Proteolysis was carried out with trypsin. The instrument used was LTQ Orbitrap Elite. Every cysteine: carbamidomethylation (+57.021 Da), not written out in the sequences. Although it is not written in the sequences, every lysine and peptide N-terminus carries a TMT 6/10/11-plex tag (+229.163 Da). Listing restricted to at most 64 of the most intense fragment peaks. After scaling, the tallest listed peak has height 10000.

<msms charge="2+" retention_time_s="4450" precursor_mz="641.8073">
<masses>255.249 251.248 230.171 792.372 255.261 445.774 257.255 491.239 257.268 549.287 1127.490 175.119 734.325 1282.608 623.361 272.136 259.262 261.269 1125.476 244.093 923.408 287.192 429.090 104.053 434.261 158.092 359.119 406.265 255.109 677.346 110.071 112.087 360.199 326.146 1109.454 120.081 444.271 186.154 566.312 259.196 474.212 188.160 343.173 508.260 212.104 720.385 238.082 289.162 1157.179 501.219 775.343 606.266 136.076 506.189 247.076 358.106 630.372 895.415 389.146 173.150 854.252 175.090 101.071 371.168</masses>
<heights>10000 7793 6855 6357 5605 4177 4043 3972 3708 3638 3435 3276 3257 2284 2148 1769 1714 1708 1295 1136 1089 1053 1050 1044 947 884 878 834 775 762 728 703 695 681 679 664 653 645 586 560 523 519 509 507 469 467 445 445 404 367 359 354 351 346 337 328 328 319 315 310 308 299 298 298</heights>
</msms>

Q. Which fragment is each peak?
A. y1 +R = 175.12, y2 +N = 289.16, y3 +A = 360.20, y4 +M = 491.24, y5 +D = 606.27, y6 +Q = 734.33, b1 +G = 287.19, b2 +F = 434.26, b3 +D = 549.29, b4 +Q = 677.35, b5 +D = 792.37, b6 +M = 923.41, y1-NH3 = 158.09, y2-NH3 = 272.14, y3-NH3 = 343.17, y4-NH3 = 474.21, b5-NH3 = 775.34, a1 = 259.20, a2 = 406.27, a6 = 895.42, precursor = 1282.61, int. DQD = 359.12, int. FDQD = 506.19, imm Q = 101.07, imm M = 104.05, imm R-NH3 = 112.09, imm F = 120.08, intact tag = 230.17

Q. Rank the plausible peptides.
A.
1. GFDQDMANR (prob. 0.99)

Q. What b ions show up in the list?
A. b1, b2, b3, b4, b5 and b6.

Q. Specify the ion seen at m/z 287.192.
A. Ion: b1. m/z: 287.192. Corresponds to the first residue (G), charge 1+.

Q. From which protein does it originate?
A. thioredoxin-disulfide reductase (NADPH) (A0A3Q2C8C1), residues 330 to 338.